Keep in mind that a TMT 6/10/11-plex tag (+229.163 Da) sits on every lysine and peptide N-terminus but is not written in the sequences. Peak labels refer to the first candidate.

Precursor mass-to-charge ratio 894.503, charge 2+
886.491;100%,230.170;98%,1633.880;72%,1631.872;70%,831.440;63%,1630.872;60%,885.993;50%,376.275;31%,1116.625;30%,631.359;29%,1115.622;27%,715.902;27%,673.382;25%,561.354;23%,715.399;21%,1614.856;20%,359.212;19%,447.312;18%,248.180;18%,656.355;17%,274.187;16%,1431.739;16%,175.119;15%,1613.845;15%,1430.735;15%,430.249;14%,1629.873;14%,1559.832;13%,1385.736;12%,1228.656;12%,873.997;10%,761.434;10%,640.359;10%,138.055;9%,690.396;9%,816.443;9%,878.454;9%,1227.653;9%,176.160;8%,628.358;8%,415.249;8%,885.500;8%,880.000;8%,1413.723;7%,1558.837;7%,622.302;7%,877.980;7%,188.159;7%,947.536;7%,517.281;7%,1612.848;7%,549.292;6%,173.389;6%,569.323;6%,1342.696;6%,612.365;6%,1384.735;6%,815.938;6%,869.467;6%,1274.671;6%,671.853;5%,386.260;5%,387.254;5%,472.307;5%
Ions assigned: 376.275 (y(1) +K) | 447.312 (y(2) +A) | 561.354 (y(3) +N) | 690.396 (y(4) +E) | 761.434 (y(5) +A) | 947.536 (y(7) +SV) | 1115.622 (y(9) +PA) | 715.399 (y(12)^2+ +ASR) | 359.212 (b(1) +E) | 430.249 (b(2) +A) | 517.281 (b(3) +S) | 673.382 (b(4) +R) | 1227.653 (b(10)) | 656.355 (b(4)-NH3) | 885.500 (precursor-H2O^2+) | 885.993 (precursor-NH3^2+) | 230.170 (cleaved tag) | 715.902 (y(12)^2+ isotope) | 886.491 (precursor-NH3^2+ isotope) | 1116.625 (y(9) isotope) | 1228.656 (b(10) isotope)
Call: EASRPASVAENAK
Confidence: very strong, 99%
Also possible: none in contention
Mods: only the fixed ones
Formula: C70[13C]8H132N20[15N]2O25
Matched intensity: 47%
Backbone bonds with an ion: 10 of 12
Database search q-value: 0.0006
From protein: Microtubule-associated protein futsch (futsch, Q9W596)
Observed mass: 1786.991 Da
Order taken from the database: P5-A6, S7-V8

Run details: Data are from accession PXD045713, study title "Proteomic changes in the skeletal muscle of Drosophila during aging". This one is from Drosophila melanogaster. Sample conditions: run type: fraction series; strain: w1118; material: thorax (skeletal muscle), male; mixed conditions: age 1 week and 8 weeks; fraction: 6. The digest was prepared with trypsin. Setup: Orbitrap Fusion, HCD.